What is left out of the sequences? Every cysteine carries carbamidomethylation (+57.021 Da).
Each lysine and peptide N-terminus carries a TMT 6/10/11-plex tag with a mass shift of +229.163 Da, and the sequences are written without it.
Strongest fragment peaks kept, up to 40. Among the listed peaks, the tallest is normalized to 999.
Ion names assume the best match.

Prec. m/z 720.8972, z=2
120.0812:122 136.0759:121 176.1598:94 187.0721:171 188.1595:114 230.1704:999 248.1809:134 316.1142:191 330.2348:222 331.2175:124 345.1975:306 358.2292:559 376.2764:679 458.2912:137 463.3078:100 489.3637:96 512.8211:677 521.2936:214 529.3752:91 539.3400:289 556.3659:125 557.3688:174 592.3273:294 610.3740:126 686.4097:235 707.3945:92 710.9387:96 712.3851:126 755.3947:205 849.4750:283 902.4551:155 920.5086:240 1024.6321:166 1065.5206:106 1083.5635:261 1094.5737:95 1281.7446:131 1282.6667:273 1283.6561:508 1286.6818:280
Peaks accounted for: 376.2764 (y1); 539.3400 (y2); 686.4097 (y3); 849.4750 (y4); 920.5086 (y5); 1083.5635 (y6); 358.2292 (b1); 521.2936 (b2); 592.3273 (b3); 755.3947 (b4); 902.4551 (b5); 1065.5206 (b6); 330.2348 (a1); 712.3851 (prec-NH3++); 120.0812 (imm. F); 136.0759 (imm. Y); 230.1704 (whole tag)
Suggested sequence: QYAYFYK - 0.99
Modifications: only the fixed ones | Theoretical neutral mass: 1439.7855 Da | Precursor mass error: -3.9 ppm | Matched intensity: 54% | Bonds covered: 6 of 6

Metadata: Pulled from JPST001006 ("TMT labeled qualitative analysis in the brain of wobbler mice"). Derived from Mus musculus. The sample: material: brain; tmt mix: wobbler and wild type; fraction: 5. The enzyme used for digestion was trypsin. Acquisition was done on Q Exactive.